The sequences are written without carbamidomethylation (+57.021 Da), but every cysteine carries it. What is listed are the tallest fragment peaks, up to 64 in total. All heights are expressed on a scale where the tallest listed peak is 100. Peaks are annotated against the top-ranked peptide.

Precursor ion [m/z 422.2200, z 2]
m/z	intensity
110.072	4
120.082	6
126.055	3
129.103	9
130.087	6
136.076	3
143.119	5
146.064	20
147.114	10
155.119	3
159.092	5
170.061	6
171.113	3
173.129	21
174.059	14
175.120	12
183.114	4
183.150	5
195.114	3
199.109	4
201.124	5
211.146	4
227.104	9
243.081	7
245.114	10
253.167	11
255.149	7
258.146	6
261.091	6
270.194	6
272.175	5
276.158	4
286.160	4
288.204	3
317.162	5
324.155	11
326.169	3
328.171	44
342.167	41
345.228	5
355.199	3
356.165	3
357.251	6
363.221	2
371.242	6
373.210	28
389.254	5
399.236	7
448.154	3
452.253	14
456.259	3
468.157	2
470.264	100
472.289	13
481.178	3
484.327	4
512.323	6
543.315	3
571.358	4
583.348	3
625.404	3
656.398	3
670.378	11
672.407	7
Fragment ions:
147.11	y1 +K
276.16	y2 +E
373.21	y3 +P
470.26	y4 +P
583.35	y5 +L
670.38	y6 +S
174.06	b1 +[Acetyl]-M
261.09	b2 +S
129.10	y1-H2O
130.09	y1-NH3
258.15	y2-H2O
355.20	y3-H2O
452.25	y4-H2O
243.08	b2-H2O
356.17	b3-H2O
146.06	a1
173.13	int(SL-CO)
183.11	int(SL-H2O)
183.15	int(LP-CO)
195.11	int(PP)
199.11	int(PE-CO)
201.12	int(SL)
211.15	int(LP)
227.10	int(PE)
324.16	int(PPE)
Best hit: [Acetyl]-MSLPPEK (almost certain, 98%)
Formula: C37H62N8O12S
Monoisotopic mass: 842.4208 Da
Explained intensity: 53%
Measured neutral mass: 842.425 Da
Stretches of unproven order: none

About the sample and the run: Origin (species): Homo sapiens. Note that fragmentation was by HCD.